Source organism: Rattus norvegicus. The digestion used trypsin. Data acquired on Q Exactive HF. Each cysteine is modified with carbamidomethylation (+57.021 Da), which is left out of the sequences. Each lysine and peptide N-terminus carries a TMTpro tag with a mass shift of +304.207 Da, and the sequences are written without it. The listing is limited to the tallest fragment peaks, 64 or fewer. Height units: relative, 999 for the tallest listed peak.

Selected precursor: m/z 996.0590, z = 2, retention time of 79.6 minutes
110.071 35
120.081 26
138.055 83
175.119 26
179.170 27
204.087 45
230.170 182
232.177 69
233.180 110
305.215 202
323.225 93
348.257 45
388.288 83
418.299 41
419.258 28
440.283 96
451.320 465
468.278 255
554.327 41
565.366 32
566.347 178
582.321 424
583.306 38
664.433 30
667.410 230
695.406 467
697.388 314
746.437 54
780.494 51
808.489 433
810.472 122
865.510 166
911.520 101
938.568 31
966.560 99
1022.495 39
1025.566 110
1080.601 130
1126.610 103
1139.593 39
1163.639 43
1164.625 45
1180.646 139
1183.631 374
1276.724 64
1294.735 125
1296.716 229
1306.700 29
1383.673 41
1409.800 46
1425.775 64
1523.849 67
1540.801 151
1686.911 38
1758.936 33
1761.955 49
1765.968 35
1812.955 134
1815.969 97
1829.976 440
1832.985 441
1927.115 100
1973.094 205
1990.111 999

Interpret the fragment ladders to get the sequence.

With m/z 996.0590 and charge 2+, the precursor has a neutral mass of 1990.103 Da.

y ladder (C-terminus first), start = water + proton (19.018):
y1 451.320: +432.302 = K(+304.21)
y2 566.347: +115.027 = D
y3 697.388: +131.041 = M
y4 810.472: +113.084 = L/I
y5 911.520: +101.048 = T
y6 1025.566: +114.046 = N
y7 1126.610: +101.044 = T
y8 1183.631: +57.021 = G
y9 1296.716: +113.085 = L/I
y10 1409.800: +113.084 = L/I
y11 1523.849: +114.049 = N
The whole peptide (MH+) lies 467.26 above the last y ion, matching Y with the terminal +304.21

The b ions, taken from the N-terminus, build up from a proton (1.007):
b1 468.278: +467.271 = Y with the terminal +304.21
b2 582.321: +114.043 = N
b3 695.406: +113.085 = L/I
b4 808.489: +113.083 = L/I
b5 865.510: +57.021 = G
b6 966.560: +101.050 = T
b7 1080.601: +114.041 = N
b9 1294.735: +214.134 = possibly L/I + T
b10 1425.775: +131.040 = M
b11 1540.801: +115.026 = D
Taking water and the last b ion from MH+ leaves 432.30 = K(+304.21)

It matches YNILGTNTIMDK, which is 1990.105 Da by calculation. The masses do not tell L from I, so that choice is not read from the ladders.

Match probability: 99%
Interpreted peaks:
695.406: b3
451.320: y1
808.489: b4
582.321: b2
1183.631: y8
697.388: y3
468.278: b1
667.410: a3
1296.716: y9
305.215: tag ion
566.347: y2
865.510: b5
1540.801: b11
1080.601: b7
1294.735: b9
810.472: y4
1025.566: y6
1126.610: y7
911.520: y5
966.560: b6
440.283: a1
1523.849: y11
1276.724: b9-H2O
1425.775: b10
780.494: a4
1409.800: y10
1164.625: b8-NH3
1163.639: b8-H2O
554.327: a2
938.568: a6